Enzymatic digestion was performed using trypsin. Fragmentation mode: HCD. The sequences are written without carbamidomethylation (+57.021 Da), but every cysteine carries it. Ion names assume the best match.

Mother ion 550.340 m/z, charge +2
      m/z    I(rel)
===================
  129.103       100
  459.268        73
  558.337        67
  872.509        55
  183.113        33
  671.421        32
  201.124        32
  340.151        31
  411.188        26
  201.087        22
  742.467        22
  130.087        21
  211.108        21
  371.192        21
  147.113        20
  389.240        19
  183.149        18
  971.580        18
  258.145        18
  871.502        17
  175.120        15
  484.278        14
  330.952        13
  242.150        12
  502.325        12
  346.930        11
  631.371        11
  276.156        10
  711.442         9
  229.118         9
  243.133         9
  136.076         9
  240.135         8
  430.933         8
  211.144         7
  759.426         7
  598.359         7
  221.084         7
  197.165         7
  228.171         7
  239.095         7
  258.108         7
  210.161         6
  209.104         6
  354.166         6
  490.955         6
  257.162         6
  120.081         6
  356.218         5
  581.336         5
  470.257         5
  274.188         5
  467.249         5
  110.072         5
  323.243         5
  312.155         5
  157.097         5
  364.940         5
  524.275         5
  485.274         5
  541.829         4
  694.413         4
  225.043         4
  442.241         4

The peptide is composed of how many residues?
It has 9 residues.

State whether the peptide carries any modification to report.
No modification to report.

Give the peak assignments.
y1 +K: 147.113
y2 +E: 276.156
y3 +L: 389.240
y4 +I: 502.325
y5 +E: 631.371
y6 +Q: 759.426
y7 +L: 872.509
y8 +V: 971.580
b2 +KV: 228.171
b5 +LQE: 598.359
b6 +I: 711.442
y1-H2O: 129.103
y1-NH3: 130.087
y2-H2O: 258.145
b2-H2O: 210.161
b2-NH3: 211.144
b3-H2O: 323.243
b5-NH3: 581.336
b6-NH3: 694.413
parent-NH3²⁺: 541.829
internal-EIL: 356.218
internal-LQE: 371.192
internal-LQEI: 484.278

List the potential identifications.
KVLQEILEK
Est. probability: 0.99
Lower-ranked matches: none

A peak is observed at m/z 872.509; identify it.
The identity of the m/z 872.509 peak is y7: the last 7 residues (LQEILEK), charge 1+.